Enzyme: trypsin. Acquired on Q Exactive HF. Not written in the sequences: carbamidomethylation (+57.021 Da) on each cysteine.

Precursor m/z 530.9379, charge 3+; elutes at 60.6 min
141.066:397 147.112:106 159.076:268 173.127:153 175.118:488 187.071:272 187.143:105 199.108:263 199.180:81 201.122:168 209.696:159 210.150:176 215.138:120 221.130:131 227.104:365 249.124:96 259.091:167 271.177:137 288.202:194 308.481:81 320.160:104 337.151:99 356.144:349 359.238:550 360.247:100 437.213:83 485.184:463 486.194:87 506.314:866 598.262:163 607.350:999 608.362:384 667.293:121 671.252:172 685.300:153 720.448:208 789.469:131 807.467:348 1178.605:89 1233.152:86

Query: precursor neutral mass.
Mass (neutral) 1589.792 Da, computed as (m/z − 1.00728) × 3.

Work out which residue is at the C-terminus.
Arginine, symbol R.

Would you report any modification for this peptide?
No modification to report.

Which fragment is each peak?
y1 = 175.118 | y2 = 288.202 | y3 = 359.238 | y4 = 506.314 | y5 = 607.350 | y6 = 720.448 | y7 = 807.467 | b2 = 187.071 | b6 = 671.252 | y2-NH3 = 271.177 | y7-H2O = 789.469 | a2 = 159.076 | internal LS-CO = 173.127 | internal LT-CO = 187.143 | internal LS = 201.122 | internal LT = 215.138 | internal TF = 249.124 | internal EE = 259.091 | internal TFA = 320.160 | internal PEE = 356.144 | internal PEEE = 485.184 | internal PEEELS = 685.300

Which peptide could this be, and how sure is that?
- ADPEEELSLTFALR [0.99]